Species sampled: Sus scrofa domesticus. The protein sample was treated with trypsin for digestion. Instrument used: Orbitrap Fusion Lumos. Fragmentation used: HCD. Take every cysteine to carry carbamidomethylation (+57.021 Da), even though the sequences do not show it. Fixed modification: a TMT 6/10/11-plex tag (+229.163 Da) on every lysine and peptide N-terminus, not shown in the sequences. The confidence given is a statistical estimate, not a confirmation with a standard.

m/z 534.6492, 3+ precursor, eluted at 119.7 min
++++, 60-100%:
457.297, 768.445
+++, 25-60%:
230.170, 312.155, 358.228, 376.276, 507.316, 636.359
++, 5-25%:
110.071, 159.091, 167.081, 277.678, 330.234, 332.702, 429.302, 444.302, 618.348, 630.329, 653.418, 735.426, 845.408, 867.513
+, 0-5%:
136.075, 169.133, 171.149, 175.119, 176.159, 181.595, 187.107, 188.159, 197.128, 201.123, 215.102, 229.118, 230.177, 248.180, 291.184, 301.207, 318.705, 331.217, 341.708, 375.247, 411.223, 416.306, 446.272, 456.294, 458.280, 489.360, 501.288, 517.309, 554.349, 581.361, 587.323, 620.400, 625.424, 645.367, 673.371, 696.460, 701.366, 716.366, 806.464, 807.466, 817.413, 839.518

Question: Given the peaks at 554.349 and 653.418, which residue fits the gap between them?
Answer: The residue mass of valine (V) is 99.068, which matches the gap of 99.069.

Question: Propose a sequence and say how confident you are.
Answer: QVPVDVVEMK
Match probability: 99%

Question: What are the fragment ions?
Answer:
internal VP-28 169.13
internal VD-28 187.11
internal VP 197.13
internal VE-28 201.12
internal VD 215.10
internal VE 229.12
cleaved tag 230.17
internal PVD 312.16
a_1 330.23
b_1 358.23
y_1 376.28
internal VPVD 411.22
a_2 429.30
b_2 457.30
y_2 507.32
b_3 554.35
y_3-18 618.35
a_4 625.42
y_3 636.36
b_4 653.42
y_4 735.43
b_5 768.45
a_6 839.52
b_6 867.51

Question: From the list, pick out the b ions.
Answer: b1, b2, b3, b4, b5 and b6.